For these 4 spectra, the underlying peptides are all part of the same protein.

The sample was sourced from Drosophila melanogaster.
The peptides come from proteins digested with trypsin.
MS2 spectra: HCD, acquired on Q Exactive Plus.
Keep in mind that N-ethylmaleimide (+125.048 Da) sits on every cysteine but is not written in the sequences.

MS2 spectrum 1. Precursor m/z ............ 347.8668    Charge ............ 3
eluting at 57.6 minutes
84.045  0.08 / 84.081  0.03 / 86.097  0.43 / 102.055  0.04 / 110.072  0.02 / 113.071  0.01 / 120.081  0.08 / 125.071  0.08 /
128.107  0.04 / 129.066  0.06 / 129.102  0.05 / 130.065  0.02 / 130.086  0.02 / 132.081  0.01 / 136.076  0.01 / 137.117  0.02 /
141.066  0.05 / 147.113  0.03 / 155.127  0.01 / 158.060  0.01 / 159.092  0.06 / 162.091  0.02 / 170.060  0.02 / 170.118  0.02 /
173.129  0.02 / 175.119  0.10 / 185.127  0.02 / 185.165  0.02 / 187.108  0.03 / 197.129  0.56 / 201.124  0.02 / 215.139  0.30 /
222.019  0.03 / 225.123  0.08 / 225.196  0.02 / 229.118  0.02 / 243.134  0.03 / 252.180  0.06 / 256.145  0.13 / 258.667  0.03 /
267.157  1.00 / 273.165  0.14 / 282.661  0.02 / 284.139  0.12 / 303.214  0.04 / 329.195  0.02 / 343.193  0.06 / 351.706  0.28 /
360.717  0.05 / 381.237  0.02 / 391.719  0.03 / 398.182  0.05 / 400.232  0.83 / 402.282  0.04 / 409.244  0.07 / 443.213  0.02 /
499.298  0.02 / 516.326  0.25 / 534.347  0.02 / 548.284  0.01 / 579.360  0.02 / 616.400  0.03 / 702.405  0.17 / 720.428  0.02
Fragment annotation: y1 +R (175.12), y2 +K (303.21), y3 +V (402.28), y4 +N (516.33), y4(2+) (258.67), y5 +W (702.41), y5(2+) (351.71), y6(2+) +P (400.23), y6(3+) (267.16), b2 +EL (243.13), y4-NH3 (499.30), y5-NH3(2+) (343.19), y6-NH3(2+) (391.72), b2-H2O (225.12), a1 (102.06), a2 (215.14), int PW-CO (256.15), int PW (284.14), int PWN (398.18), E-H2O immonium (84.05), K-NH3 immonium (84.08), L/I immonium (86.10), W immonium (159.09)
Possible sequences: {"ELPWNVKR": "99%"}

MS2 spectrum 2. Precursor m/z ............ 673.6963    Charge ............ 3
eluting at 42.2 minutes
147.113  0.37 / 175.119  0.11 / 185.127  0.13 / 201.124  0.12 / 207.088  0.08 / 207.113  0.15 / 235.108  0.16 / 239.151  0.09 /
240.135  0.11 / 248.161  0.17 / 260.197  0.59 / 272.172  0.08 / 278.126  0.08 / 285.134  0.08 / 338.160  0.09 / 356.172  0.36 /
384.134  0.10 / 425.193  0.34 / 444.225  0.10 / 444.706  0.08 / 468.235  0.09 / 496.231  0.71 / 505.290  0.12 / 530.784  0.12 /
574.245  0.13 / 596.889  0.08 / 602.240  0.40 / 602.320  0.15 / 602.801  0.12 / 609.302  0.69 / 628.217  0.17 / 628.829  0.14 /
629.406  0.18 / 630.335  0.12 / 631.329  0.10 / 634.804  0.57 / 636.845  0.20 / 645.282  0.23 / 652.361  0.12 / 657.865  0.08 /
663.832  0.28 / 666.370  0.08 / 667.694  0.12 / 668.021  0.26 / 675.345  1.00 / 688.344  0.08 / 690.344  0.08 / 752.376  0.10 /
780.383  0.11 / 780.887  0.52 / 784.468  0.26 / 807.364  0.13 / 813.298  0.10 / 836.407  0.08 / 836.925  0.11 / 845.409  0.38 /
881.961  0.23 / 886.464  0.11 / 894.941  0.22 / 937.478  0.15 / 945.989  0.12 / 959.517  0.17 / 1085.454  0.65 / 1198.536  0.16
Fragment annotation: y1 +K (147.11), y2 +T (248.16), y9 (959.52), y15(2+) (881.96), y16(2+) +Q (945.99), b8(2+) (530.78), b13(2+) (780.38), b14(2+) +L (836.93), b15(2+) +V (886.46), y16-NH3(2+) (937.48), b2-H2O (239.15), b2-NH3 (240.14), prec-H2O(3+) (667.69), prec-NH3(3+) (668.02)
Possible sequences: {"KQFIKDHYGGQEQLVTK": "99%"}

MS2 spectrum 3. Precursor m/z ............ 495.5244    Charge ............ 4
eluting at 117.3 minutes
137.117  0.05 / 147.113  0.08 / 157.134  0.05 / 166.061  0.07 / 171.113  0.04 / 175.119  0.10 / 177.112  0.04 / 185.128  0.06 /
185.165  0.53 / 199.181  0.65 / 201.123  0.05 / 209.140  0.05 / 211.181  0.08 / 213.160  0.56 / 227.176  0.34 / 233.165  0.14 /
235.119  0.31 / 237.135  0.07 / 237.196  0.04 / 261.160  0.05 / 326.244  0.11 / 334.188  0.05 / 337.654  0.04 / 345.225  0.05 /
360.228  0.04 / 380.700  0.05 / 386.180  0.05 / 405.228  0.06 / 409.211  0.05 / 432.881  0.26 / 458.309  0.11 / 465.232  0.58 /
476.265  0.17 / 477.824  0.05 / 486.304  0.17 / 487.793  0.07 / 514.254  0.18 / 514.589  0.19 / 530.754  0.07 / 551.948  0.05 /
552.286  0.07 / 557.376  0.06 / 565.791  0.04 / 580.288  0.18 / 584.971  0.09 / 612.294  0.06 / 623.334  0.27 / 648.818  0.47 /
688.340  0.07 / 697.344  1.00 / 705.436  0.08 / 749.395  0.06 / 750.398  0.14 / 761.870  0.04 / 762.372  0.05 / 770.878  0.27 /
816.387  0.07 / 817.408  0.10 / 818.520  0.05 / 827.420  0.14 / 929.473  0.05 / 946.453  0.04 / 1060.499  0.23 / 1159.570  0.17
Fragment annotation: y1 +R (175.12), y3 +VM (405.23), y4 +A (476.27), y5 +F (623.33), y6(2+) +H (380.70), y7 +G (817.41), y7(2+) (409.21), y8 +E (946.45), y9 +N (1060.50), y9(2+) (530.75), y10 +V (1159.57), y10(2+) (580.29), y11(2+) +H (648.82), y11(3+) (432.88), y12(2+) +P (697.34), y12(3+) (465.23), y13(2+) +F (770.88), y13(3+) (514.25), y14(2+) +L (827.42), y14(3+) (551.95), y15(3+) +V (584.97), b2 +IL (227.18), b3 +V (326.24), y12-H2O(2+) (688.34), y13-H2O(2+) (761.87), y13-NH3(2+) (762.37), a2 (199.18), int AV (171.11), int LV-CO (185.17), int HV-CO (209.14), int LV (213.16), int LF-CO (233.17), int PH (235.12), int HV (237.14), int LF (261.16), int PHV (334.19), int VLF (360.23), y13(3+)+i (514.59), y14(3+)+i (552.29)
Possible sequences: {"ILVLFPHVNEGHFAVMR": "99%"}

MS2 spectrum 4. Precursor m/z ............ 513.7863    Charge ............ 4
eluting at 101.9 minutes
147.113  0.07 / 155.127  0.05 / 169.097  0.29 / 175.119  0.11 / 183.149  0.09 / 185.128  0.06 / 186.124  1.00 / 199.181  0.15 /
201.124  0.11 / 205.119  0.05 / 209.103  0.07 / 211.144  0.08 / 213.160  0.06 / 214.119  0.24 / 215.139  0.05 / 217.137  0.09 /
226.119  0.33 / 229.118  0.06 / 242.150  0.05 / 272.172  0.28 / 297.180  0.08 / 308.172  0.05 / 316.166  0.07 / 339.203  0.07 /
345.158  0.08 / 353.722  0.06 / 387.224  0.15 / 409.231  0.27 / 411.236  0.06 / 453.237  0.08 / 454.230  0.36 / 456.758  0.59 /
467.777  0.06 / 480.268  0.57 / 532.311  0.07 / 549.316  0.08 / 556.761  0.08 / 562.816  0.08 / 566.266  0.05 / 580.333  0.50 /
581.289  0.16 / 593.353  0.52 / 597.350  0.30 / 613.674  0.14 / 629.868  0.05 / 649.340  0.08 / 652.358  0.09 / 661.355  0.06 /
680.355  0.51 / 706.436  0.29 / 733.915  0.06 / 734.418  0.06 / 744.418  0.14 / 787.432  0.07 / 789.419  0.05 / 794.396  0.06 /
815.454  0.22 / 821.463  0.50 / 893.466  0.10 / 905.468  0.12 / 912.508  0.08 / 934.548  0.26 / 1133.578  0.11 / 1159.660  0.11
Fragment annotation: y1 +R (175.12), y2 +P (272.17), y3 +H (409.23), y3(2+) (205.12), y4 +A (480.27), y5 +L (593.35), y5(2+) (297.18), y6 +I (706.44), y6(2+) (353.72), y7 +D (821.46), y7(2+) (411.24), y8 +I (934.55), y8(2+) (467.78), y10 +PQ (1159.66), y10(2+) (580.33), y10(3+) (387.22), y11(2+) +V (629.87), y13(2+) +HA (733.92), y16(3+) +MIQ (613.67), b2 +NV (214.12), b3 +M (345.16), b7 (794.40), b8 +V (893.47), a2 (186.12), int LA (185.13), int ID-CO (201.12), int HA (209.10), int PQ (226.12), int ID (229.12), int IQ (242.15), int HAV (308.17), int PQI (339.20), int PQID (454.23), y13(2+)+i (734.42)
Possible sequences: {"NVMIQHAVPQIDILAHPR": "99%"}

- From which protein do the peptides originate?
  RE07815p (Ugt317A1, Q9W228).

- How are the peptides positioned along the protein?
  ILVLFPHVNEGHFAVMR (27-43), KQFIKDHYGGQEQLVTK (217-233), ELPWNVKR (283-290), NVMIQHAVPQIDILAHPR (348-365).

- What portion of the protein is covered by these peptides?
  Coverage by residue: 60 of 529 (11%).